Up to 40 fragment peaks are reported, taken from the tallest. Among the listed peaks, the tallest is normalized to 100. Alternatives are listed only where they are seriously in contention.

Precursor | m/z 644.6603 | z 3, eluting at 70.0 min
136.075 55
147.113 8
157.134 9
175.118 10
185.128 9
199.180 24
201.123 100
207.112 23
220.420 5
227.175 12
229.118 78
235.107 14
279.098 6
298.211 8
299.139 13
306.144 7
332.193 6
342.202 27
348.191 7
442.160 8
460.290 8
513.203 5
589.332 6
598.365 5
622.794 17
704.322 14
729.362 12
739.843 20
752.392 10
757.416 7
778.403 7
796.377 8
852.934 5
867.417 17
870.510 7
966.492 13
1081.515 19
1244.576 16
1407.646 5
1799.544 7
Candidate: IDFVGELNDKMKGFYR (60%)
Observed mass: 1930.959 Da
Peak identities:
ion	m/z
Y immonium	136.075
y1	175.118
a2	201.123
b2	229.118
a3	348.191
b11-H2O^2	622.794
y12^2	729.362
p^2	966.492
b11-H2O	1244.576

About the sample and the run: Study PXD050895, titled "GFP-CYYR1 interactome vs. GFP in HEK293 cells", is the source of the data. The origin of the sample is Homo sapiens. The sample: strain: HEK293; material: cell lysate; extract: GFP-Trap affinity pull-down. Peptides were produced with trypsin as the protease. Peptides were fragmented with HCD and the spectra were recorded on Q Exactive HF-X.